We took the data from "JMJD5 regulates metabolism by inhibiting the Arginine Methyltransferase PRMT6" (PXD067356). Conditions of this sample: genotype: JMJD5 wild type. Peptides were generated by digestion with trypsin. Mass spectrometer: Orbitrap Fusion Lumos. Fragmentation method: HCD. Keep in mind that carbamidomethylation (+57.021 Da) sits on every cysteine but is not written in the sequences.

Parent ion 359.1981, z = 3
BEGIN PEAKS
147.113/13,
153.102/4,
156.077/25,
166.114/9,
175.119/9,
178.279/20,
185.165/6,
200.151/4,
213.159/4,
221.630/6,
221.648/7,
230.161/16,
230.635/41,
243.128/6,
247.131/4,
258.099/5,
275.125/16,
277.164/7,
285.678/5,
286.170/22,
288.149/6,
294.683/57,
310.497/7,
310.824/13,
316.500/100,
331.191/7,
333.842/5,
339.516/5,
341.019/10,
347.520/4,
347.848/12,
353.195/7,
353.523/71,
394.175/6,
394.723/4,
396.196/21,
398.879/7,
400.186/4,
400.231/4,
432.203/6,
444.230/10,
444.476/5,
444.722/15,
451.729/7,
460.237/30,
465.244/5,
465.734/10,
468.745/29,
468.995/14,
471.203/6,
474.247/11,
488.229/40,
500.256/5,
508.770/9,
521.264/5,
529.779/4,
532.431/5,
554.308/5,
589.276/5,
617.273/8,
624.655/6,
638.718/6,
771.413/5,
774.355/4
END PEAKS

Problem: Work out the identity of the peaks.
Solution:
mz,ion
147.113,y1
221.648,y3-17^2
230.161,y3^2
285.678,y4-18^2
286.170,y4-17^2
288.149,b2
294.683,y4^2
331.191,a3
353.195,prec-18^3
353.523,prec-17^3
394.723,y6^2
451.729,y7-17^2
460.237,a4
465.244,b7^2
471.203,b4-17
488.229,b4
589.276,a5
617.273,b5
771.413,y6-17

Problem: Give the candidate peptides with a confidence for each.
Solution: RMAEERRK
How sure: almost certain